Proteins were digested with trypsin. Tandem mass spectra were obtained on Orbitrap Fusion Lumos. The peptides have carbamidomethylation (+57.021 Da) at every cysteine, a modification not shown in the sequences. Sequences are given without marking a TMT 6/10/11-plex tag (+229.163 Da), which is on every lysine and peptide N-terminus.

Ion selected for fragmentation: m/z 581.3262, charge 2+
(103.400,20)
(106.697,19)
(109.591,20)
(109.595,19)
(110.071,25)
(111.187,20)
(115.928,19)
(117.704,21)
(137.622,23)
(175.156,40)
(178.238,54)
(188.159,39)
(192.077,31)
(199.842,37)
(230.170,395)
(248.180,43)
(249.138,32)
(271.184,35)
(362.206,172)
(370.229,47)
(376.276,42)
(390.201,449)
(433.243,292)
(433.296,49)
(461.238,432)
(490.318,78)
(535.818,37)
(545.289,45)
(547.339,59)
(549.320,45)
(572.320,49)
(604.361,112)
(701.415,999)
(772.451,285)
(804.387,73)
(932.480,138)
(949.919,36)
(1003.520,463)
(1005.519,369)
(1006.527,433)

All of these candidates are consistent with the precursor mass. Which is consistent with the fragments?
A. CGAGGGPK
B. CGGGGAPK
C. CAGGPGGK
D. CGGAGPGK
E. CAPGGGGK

Choice E, CAPGGGGK. Series b and y, matched ions: 3 for A, 3 for B, 7 for C, 4 for D and 9 for E.

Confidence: confident, 99%
Fragment ions: {"230.170": "tag ion", "362.206": "a1", "376.276": "y1", "390.201": "b1", "433.243": "a2", "433.296": "y2", "461.238": "b2", "490.318": "y3", "547.339": "y4", "572.320": "prec-H2O^2+", "604.361": "y5", "701.415": "y6", "772.451": "y7"}